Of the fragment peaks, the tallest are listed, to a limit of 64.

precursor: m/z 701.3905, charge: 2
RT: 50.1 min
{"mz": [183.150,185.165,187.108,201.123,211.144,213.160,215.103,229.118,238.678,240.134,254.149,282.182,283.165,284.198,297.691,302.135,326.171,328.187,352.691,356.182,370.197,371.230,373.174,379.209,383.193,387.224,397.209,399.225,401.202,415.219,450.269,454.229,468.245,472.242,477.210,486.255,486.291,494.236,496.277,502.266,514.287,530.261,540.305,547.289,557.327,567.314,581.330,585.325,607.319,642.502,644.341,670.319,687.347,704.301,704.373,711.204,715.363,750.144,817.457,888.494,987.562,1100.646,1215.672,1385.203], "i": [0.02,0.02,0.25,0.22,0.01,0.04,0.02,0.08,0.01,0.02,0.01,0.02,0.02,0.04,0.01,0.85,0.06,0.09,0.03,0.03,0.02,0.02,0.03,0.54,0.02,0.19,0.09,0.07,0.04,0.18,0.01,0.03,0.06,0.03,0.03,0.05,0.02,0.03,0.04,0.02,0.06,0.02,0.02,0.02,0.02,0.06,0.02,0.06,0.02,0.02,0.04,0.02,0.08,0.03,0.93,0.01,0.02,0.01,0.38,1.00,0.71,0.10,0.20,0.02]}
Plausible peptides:
- SVDIVALPLDGFR 99%
PTMs: none
Chemical formula: C64H104N16O19
Theoretical neutral mass: 1400.7664 Da
Precursor mass error: +0.1 ppm
Matched intensity: 91%
Cleavages seen: 9 of 12
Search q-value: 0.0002
Protein: Bifunctional enzyme LpxC/FabZ (lpxC/fabZ, Q8KBX0)
Neutral mass: 1400.766 Da
Residues whose order the peaks leave open: S1-V2, G11-R13
Assigned peaks: internal-LP-CO = 183.150, internal-IV-CO = 185.165, b2 = 187.108, internal-DI-CO = 201.123, internal-LP = 211.144, internal-IV = 213.160, internal-VD = 215.103, internal-DI = 229.118, internal-ALP = 282.182, internal-IVA = 284.198, b3 = 302.135, internal-PLD = 326.171, internal-VDI = 328.187, y6++ = 352.691, y3 = 379.209, internal-PLDG = 383.193, a4 = 387.224, b4-H2O = 397.209, internal-DIVA = 399.225, b4 = 415.219, y4-NH3 = 477.210, a5 = 486.291, y4 = 494.236, b5-H2O = 496.277, b5 = 514.287, internal-PLDGF = 530.261, a6 = 557.327, b6-H2O = 567.314, b6 = 585.325, y5 = 607.319, y6-NH3 = 687.347, y6 = 704.373, y7 = 817.457, y8 = 888.494, y9 = 987.562, y10 = 1100.646, y11 = 1215.672

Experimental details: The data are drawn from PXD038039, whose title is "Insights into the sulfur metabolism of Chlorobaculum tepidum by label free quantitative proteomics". Organism: Chlorobaculum tepidum TLS. The sample: material: extracellular sulfur globules; time: 40 hours post incubation. Enzymatic digestion was performed using trypsin. Fragmentation was carried out by HCD.